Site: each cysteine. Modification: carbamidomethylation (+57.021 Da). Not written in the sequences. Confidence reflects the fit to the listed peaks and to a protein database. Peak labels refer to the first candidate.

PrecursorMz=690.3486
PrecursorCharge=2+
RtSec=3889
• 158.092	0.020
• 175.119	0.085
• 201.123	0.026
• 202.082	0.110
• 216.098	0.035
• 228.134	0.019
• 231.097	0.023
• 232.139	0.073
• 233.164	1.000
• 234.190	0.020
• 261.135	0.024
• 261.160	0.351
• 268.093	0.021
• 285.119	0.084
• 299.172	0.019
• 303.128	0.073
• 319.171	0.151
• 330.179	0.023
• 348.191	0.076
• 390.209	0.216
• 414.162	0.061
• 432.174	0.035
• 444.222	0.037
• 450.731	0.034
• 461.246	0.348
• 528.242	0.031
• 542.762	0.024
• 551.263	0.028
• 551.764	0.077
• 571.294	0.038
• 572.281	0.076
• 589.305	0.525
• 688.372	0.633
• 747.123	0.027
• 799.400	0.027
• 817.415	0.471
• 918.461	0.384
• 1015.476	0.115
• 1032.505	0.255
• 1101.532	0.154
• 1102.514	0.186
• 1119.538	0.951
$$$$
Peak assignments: 175.119 (y1), 232.139 (y2), 319.171 (y3), 390.209 (y4), 461.246 (y5), 589.305 (y6), 688.372 (y7), 817.415 (y8), 918.461 (y9), 1032.505 (y10), 1119.538 (y11), 261.160 (b2), 348.191 (b3), 158.092 (y1-NH3), 571.294 (y6-H2O), 572.281 (y6-NH3), 799.400 (y8-H2O), 450.731 (y9-H2O(2+)), 1015.476 (y10-NH3), 1101.532 (y11-H2O), 1102.514 (y11-NH3), 551.263 (y11-H2O(2+)), 551.764 (y11-NH3(2+)), 330.179 (b3-H2O), 444.222 (b4-H2O), 233.164 (a2), 201.123 (internal-LS), 202.082 (internal-SN), 216.098 (internal-NT), 228.134 (internal-VQ), 231.097 (internal-TE), 285.119 (internal-SNT-H2O), 299.172 (internal-VQA), 303.128 (internal-SNT), 432.174 (internal-SNTE)
Sequence: FLSNTEVQAASGR - confident
PTMs: none
Calculated monoisotopic mass: 1378.6841 Da
Mass error: -1.0 ppm
Bond coverage: 11 of 12
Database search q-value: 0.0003

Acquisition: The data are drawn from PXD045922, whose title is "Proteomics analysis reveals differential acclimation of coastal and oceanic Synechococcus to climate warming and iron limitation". The sample: organism: Synechococcus sp; material: cells; medium: Aquil synthetic seawater. The peptides result from digestion with trypsin. Spectrometer: Q Exactive.